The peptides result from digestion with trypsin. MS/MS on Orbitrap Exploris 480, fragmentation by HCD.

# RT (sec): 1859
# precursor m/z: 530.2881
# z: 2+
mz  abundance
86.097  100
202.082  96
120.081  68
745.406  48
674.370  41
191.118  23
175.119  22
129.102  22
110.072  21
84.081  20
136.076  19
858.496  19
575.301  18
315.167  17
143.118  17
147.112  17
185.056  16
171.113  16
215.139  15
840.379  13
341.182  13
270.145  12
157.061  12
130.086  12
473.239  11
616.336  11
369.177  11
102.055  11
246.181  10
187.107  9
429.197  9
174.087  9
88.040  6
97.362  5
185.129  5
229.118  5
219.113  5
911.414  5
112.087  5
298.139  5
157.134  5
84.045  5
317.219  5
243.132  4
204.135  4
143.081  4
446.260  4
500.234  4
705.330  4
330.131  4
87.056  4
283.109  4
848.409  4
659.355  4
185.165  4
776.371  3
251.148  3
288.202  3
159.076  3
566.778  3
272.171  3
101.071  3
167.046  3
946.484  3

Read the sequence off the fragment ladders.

The uncharged mass of the precursor at m/z 530.2881 (2+) is 1058.562 Da.

The y ions, taken from the C-terminus, build up from water plus a proton (19.018):
y1 147.112: +128.094 = K
y2 246.181: +99.069 = V
y3 317.219: +71.038 = A
y4 446.260: +129.041 = E
y5 575.301: +129.041 = E
y6 674.370: +99.069 = V
y7 745.406: +71.036 = A
y8 858.496: +113.090 = L/I
Taking the last y ion from MH+ leaves 201.07 = tentatively N + S, order unknown

b series from the N-terminal end, starting value H+ (1.007):
b2 202.082: +201.075 = tentatively N + S, order unknown
b3 315.167: +113.085 = L/I

What the steps support is [201.075]LAVEEAVK; they leave the rest open. Each L may be isoleucine.

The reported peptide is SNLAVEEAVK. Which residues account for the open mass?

SN weighs 201.075, for the gap of 201.075.
The whole peptide comes to 1058.561 Da, against 1058.562 measured.

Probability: 99%
Fragment matches: 84.05 -> immonium E-H2O, 84.08 -> immonium K-NH3, 86.10 -> immonium L/I, 87.06 -> immonium N, 102.06 -> immonium E, 129.10 -> y1-H2O+, 130.09 -> y1-NH3+, 143.12 -> int. AV-CO, 147.11 -> y1+, 157.13 -> int. LA-CO, 171.11 -> int. AV, 174.09 -> a2+, 185.06 -> b2-NH3+, 185.13 -> int. LA, 202.08 -> b2+, 229.12 -> int. VE, 246.18 -> y2+, 298.14 -> b3-NH3+, 315.17 -> b3+, 317.22 -> y3+, 330.13 -> int. EEA, 369.18 -> b4-NH3+, 429.20 -> int. AVEE, 446.26 -> y4+, 575.30 -> y5+, 674.37 -> y6+, 745.41 -> y7+, 858.50 -> y8+